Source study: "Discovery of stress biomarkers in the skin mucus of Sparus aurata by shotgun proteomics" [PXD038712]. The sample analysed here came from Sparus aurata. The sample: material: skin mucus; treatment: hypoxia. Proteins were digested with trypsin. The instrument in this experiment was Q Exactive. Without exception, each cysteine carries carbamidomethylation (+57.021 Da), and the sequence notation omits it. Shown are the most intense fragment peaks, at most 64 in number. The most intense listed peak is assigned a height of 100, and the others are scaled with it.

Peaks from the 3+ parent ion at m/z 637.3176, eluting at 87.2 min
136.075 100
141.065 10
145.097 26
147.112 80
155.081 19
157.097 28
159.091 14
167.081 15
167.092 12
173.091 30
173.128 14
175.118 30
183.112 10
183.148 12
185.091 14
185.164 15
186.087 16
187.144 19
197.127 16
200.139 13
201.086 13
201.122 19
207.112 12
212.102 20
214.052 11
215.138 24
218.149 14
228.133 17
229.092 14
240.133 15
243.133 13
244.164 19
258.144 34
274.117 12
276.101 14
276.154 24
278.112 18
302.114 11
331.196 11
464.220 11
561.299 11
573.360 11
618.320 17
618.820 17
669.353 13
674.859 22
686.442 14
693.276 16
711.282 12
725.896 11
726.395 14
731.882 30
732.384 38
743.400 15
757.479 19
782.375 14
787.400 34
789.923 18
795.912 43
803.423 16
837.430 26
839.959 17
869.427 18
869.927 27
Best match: ATM[Oxidation]QNLNDRLANYLEK 99%
Calculated mass: 1908.9364 Da
Error: -2.8 ppm
Explained intensity: 47%
Backbone bonds with an ion: 8 of 15
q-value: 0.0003
Protein match: Keratin 15 (krt94, A0A671TYG0)
Location: 116-131
Measured neutral mass: 1908.931 Da
Assigned peaks: 136.075: imm(Y), 145.097: a2, 147.112: y1, 155.081: b2-H2O, 173.091: b2, 258.144: y2-H2O, 276.154: y2, 302.114: b3-H2O, 561.299: y9++, 618.320: y10++, 618.820: y10++ 13C, 674.859: y11++, 731.882: y12++, 732.384: y12++ 13C, 787.400: y13-NH3++, 795.912: y13++, 837.430: y14-CH4SO++, 869.427: y14++, 869.927: y14++ 13C